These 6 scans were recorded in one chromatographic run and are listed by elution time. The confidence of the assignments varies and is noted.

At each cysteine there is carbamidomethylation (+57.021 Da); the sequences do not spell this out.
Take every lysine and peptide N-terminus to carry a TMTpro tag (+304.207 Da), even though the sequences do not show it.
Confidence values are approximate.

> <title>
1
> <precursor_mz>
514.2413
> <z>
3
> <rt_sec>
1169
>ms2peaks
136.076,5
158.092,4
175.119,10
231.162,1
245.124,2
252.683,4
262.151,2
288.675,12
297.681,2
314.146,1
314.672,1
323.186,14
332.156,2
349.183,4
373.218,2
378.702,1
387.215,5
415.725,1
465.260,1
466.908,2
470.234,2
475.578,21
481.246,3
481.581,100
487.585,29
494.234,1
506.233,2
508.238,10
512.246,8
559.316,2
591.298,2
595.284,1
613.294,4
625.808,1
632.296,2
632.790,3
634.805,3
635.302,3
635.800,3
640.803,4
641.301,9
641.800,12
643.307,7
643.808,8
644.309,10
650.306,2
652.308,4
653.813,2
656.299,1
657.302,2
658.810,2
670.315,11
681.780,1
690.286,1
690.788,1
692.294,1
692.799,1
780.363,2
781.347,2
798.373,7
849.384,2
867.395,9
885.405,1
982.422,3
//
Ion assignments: 175.119 = y1 +R, 262.151 = y2 +S, 349.183 = y3 +S, 512.246 = y4 +Y, 613.294 = y5 +T, 670.315 = y6 +G, 798.373 = y7 +Q, 231.162 = b1 2+ +R, 288.675 = b2 2+ +D, 158.092 = y1-NH3, 245.124 = y2-NH3, 332.156 = y3-NH3, 494.234 = y4-H2O, 595.284 = y5-H2O, 652.308 = y6-H2O, 780.363 = y7-H2O, 781.347 = y7-NH3, 867.395 = y8-H3PO4, 982.422 = y9-H3PO4, 559.316 = b2-NH3, 323.186 = b3-H3PO4 2+, 387.215 = b4-H3PO4 2+, 415.725 = b5-H3PO4 2+, 506.233 = b6-H2O 2+, 591.298 = b8-H3PO4 2+, 481.581 = precursor-H3PO4 3+, 508.238 = precursor-H2O 3+, 136.076 = imm(Y)
Best candidate: RDS[Phospho]QGTYSSR (0.99)
Elemental formula: C53[13C]7H99N18[15N]2O25P
Precursor mass error: +1.1 ppm
Bonds covered: 9 of 9
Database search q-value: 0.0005
Precursor neutral mass: 1539.702 Da

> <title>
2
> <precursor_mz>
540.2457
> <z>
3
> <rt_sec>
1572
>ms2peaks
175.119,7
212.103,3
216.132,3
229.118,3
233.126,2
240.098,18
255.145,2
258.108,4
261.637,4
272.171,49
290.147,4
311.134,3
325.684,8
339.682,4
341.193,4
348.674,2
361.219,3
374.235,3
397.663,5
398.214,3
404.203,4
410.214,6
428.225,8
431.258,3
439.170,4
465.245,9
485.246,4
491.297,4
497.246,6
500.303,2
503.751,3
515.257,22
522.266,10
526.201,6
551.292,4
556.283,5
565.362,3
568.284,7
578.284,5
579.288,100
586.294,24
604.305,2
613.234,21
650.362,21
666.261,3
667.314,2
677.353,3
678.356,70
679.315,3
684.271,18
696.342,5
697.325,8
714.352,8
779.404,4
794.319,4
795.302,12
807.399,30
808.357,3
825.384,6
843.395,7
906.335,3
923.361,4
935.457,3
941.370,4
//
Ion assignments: 175.119 = y1 +R, 272.171 = y2 +P, 439.170 = y3 +S[Phospho], 526.201 = y4 +S, 613.234 = y5 +S, 684.271 = y6 +A, 941.370 = y8 +EQ, 465.245 = b1 +C, 522.266 = b2 +G, 579.288 = b3 +G, 678.356 = b4 +V, 807.399 = b5 +E, 935.457 = b6 +Q, 255.145 = y2-NH3, 341.193 = y3-H3PO4, 428.225 = y4-H3PO4, 515.257 = y5-H3PO4, 586.294 = y6-H3PO4, 666.261 = y6-H2O, 714.352 = y7-H3PO4, 794.319 = y7-H2O, 795.302 = y7-NH3, 397.663 = y7-H2O 2+, 843.395 = y8-H3PO4, 923.361 = y8-H2O, 551.292 = a3, 650.362 = a4, 779.404 = a5, 229.118 = int. VE, 240.098 = int. EQ-H2O, 258.108 = int. EQ
Best candidate: CGGVEQASSS[Phospho]PR (0.98)
Elemental formula: C55[13C]7H105N18[15N]2O26PS
Precursor mass error: +0.6 ppm
Bonds covered: 11 of 11
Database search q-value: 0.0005
Precursor neutral mass: 1617.715 Da

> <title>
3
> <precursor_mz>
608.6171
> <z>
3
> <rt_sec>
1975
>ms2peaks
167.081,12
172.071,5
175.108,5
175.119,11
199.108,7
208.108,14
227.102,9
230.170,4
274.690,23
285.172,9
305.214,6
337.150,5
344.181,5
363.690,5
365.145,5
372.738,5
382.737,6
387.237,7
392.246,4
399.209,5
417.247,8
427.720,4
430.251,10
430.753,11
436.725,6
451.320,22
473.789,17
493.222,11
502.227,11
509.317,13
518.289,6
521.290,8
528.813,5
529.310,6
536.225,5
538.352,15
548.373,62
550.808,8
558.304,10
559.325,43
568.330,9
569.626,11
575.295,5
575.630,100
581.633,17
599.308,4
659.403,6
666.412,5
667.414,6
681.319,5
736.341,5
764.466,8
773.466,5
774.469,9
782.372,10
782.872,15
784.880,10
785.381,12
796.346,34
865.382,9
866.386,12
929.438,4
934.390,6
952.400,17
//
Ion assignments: 451.320 = y1 +K, 548.373 = y2 +P, 274.690 = y2 2+, 774.469 = y4 +PE, 392.246 = b1 +S, 521.290 = b2 +E, 681.319 = b3 +C, 796.346 = b4 +D, 659.403 = y3-H2O, 952.400 = b6-H3PO4, 305.214 = cleaved tag
Best candidate: SECDSS[Phospho]PEPK (0.65); or SECDS[Phospho]SPEPK (0.30)
Same sequence; the site is what is uncertain.
Precursor neutral mass: 1822.829 Da

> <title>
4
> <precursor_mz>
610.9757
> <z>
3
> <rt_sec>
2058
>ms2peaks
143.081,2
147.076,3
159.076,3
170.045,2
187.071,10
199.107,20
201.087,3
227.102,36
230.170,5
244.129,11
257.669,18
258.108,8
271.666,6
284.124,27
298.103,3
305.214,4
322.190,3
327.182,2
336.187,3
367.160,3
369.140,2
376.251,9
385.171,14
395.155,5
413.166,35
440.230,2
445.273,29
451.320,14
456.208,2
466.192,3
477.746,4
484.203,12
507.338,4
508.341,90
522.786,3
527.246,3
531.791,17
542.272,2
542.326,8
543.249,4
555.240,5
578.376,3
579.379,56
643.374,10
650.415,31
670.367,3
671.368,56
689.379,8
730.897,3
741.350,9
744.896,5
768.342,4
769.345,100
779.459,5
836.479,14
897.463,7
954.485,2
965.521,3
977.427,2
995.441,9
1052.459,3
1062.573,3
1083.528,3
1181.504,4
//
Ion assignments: 451.320 = y1 +K, 508.341 = y2 +G, 579.379 = y3 +A, 650.415 = y4 +A, 779.459 = y5 +E, 836.479 = y6 +G, 965.521 = y7 +E, 1062.573 = y8 +P, 531.791 = y8 2+, 376.251 = b1 +A, 543.249 = b2 +S[Phospho], 769.345 = b4 +PE, 995.441 = b6 +PE, 1052.459 = b7 +G, 1181.504 = b8 +E, 522.786 = y8-H2O 2+, 445.273 = b2-H3PO4, 542.326 = b3-H3PO4, 671.368 = b4-H3PO4, 897.463 = b6-H3PO4, 977.427 = b6-H2O, 954.485 = b7-H3PO4, 1083.528 = b8-H3PO4, 741.350 = a4, 143.081 = int. AA, 159.076 = int. EG-CO, 187.071 = int. EG, 199.107 = int. PE-CO, 201.087 = int. EA, 227.102 = int. PE, 258.108 = int. GEA, 284.124 = int. PEG, 413.166 = int. EPEG, 484.203 = int. PEGEA, 555.240 = int. PEGEAA, 305.214 = cleaved tag
Best candidate: AS[Phospho]PEPEGEAAGK (0.99)
Elemental formula: C63[13C]14H126N15[15N]4O29P
Precursor mass error: -0.3 ppm
Bonds covered: 10 of 11
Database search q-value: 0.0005
Precursor neutral mass: 1829.905 Da

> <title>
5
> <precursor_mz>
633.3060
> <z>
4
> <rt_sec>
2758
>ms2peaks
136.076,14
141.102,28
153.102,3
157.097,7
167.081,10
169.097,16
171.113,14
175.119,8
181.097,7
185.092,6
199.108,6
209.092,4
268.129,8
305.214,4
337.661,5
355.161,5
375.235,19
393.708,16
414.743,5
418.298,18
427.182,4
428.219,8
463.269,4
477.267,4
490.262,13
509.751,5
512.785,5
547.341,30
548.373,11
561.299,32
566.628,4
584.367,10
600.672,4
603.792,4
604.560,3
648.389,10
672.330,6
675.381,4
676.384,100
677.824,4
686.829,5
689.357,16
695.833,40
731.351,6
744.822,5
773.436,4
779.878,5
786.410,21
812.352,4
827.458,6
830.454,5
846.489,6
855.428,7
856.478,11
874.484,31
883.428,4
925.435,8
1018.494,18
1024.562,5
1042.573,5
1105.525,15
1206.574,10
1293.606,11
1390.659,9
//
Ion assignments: 175.119 = y1 +R, 375.235 = y3 +SL, 490.262 = y4 +D, 561.299 = y5 +A, 689.357 = y6 +Q, 786.410 = y7 +P, 393.708 = y7 2+, 744.822 = y13 2+, 418.298 = b1 +L, 547.341 = b2 +E, 676.384 = b3 +E, 773.436 = b4 +P, 874.484 = b5 +T, 1042.573 = b7 +PA, 672.330 = y6-NH3, 855.428 = y8-H3PO4, 428.219 = y8-H3PO4 2+, 1018.494 = y9-H3PO4, 509.751 = y9-H3PO4 2+, 1105.525 = y10-H3PO4, 1206.574 = y11-H3PO4, 603.792 = y11-H3PO4 2+, 1293.606 = y12-H3PO4, 1390.659 = y13-H3PO4, 695.833 = y13-H3PO4 2+, 731.351 = y14-H3PO4 2+, 779.878 = y15-H3PO4 2+, 856.478 = b5-H2O, 1024.562 = b7-H2O, 648.389 = a3, 846.489 = a5, 141.102 = int. PA-CO, 157.097 = int. PS-CO, 167.081 = int. PS-H2O, 169.097 = int. PA, 171.113 = int. PT-CO, 181.097 = int. PT-H2O, 185.092 = int. PS, 199.108 = int. PT, 136.076 = imm(Y), 305.214 = cleaved tag
Best candidate: LEEPTPAPSTSYS[Phospho]PQADSLR (0.99)
Elemental formula: C100[13C]7H170N25[15N]2O41P
Precursor mass error: -0.5 ppm
Bonds covered: 12 of 19
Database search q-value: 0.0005
Precursor neutral mass: 2529.195 Da

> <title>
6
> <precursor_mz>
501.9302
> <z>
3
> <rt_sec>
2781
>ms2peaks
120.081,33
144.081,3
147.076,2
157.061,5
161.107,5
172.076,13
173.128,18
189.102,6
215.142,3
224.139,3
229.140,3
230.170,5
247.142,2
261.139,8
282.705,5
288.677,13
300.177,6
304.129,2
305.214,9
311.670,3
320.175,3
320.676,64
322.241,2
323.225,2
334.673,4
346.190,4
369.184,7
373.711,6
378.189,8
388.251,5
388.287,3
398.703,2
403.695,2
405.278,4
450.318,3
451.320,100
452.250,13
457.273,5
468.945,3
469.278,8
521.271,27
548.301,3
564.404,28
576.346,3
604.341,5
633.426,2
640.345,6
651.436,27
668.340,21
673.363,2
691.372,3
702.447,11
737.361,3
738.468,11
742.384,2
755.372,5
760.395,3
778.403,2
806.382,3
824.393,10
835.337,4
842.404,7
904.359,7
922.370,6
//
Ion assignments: 451.320 = y1 +K, 564.404 = y2 +L, 282.705 = y2 2+, 651.436 = y3 +S, 738.468 = y4 +S, 452.250 = b1 +M[Oxidation], 633.426 = y3-H2O, 521.271 = b2-H3PO4, 668.340 = b3-H3PO4, 755.372 = b4-H3PO4, 835.337 = b4-H2O, 842.404 = b5-H3PO4, 922.370 = b5-H2O, 120.081 = imm(F), 305.214 = cleaved tag
Best candidate: M[Oxidation]S[Phospho]FSSLK (0.99)
Elemental formula: C51[13C]14H109N10[15N]4O21PS
Precursor mass error: -0.9 ppm
Bonds covered: 5 of 6
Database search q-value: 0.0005
Precursor neutral mass: 1502.769 Da

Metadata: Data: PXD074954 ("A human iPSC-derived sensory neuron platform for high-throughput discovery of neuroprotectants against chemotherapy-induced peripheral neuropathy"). The sample derives from Homo sapiens. SDS lysis, reduction/alkylation, methanol/chloroform precipitation, Lys-C/trypsin digestion, Fe-NTA phosphopeptide enrichment, TMTpro 18plex labelling, high-pH reversed-phase fractionation into 24 fractions, LC-MS/MS on Orbitrap Ascend. Sample details: run type: fraction series; extract: Fe-NTA phosphopeptide enrichment; fraction: 19. Protein digestion was performed with trypsin. Instrument: Orbitrap Ascend (fragmentation by HCD).